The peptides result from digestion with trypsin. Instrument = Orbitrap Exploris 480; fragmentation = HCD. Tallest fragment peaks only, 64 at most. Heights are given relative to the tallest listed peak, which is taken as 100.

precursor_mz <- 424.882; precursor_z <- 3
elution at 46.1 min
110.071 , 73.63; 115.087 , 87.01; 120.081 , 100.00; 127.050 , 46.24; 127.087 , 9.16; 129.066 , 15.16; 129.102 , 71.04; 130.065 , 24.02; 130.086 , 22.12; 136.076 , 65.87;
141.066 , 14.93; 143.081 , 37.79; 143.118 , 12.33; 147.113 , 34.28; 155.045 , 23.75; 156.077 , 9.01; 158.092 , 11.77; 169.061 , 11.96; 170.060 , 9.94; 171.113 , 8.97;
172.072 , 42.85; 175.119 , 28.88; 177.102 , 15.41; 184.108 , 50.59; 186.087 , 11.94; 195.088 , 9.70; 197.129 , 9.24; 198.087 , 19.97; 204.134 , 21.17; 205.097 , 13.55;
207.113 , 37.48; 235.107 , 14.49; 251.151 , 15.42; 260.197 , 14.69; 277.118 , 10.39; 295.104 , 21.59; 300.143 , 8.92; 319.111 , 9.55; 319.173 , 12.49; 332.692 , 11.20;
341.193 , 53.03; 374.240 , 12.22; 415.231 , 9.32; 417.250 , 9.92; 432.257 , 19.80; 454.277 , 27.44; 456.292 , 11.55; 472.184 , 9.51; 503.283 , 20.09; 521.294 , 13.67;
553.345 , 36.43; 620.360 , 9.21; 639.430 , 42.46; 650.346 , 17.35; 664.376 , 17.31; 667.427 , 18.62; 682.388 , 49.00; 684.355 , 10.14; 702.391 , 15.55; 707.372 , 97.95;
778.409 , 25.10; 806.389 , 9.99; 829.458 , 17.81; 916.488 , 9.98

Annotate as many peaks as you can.
mz,ion
147.113,y1
204.134,y2
341.193,y3
454.277,y4
553.345,y5
682.388,y6
829.458,y7
415.231,y7^2
916.488,y8
172.072,b2
129.102,y1-H2O
130.086,y1-NH3
664.376,y6-H2O
332.692,y6-H2O^2
155.045,b2-NH3
110.071,imm H
120.081,imm F

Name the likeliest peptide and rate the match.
{"GNANSFEVLHGK": "99%"}
Probable second peptide in the scan: AAGFENLK, charge 2, m/z 425.23; its peaks: b2 143.081, y2 260.197, y3 374.240, y4 503.283, y5 650.346, y6 707.372, y7 778.409